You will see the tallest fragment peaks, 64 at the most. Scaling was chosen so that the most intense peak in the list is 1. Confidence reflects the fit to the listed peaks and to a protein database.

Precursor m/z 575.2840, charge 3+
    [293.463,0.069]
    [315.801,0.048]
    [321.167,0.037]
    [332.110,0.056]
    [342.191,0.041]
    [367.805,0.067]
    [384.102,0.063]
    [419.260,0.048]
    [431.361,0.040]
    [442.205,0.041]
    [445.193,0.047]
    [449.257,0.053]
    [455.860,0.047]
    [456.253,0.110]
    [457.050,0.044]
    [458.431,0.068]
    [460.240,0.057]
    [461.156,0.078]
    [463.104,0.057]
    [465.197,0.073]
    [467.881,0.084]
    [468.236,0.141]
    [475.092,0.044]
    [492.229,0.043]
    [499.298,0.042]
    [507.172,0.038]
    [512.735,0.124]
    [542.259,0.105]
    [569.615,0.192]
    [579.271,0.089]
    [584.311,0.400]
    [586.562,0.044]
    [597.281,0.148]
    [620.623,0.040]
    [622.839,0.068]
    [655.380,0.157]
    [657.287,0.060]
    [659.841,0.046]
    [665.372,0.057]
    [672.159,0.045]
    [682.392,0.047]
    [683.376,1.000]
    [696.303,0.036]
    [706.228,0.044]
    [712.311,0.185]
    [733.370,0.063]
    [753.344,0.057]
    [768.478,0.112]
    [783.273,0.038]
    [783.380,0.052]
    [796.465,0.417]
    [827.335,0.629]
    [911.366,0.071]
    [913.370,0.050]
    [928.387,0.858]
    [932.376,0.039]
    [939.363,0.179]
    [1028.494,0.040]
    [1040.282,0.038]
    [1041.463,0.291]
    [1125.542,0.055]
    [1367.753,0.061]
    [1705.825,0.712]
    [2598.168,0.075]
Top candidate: (+57.02)-LREAGVLTDDEFSSK
Est. probability: 65%
Alternative assignments: LRE(+57.02)AGVLTDDEFSSK, 5%
Peak assignments, taking the likeliest candidate: {"y4": 468.236, "y5": 597.281, "y6": 712.311, "y7": 827.335, "y8": 928.387, "y9": 1041.463, "b3": 456.253, "b5": 584.311, "b6": 683.376, "b6^2": 342.191, "b7": 796.465, "b8^2": 449.257, "y5-18": 579.271, "y8-17": 911.366, "b6-18": 665.372, "a6": 655.380, "prec-17^3": 569.615}

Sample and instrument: enzyme=trypsin. Data were collected on timsTOF Pro.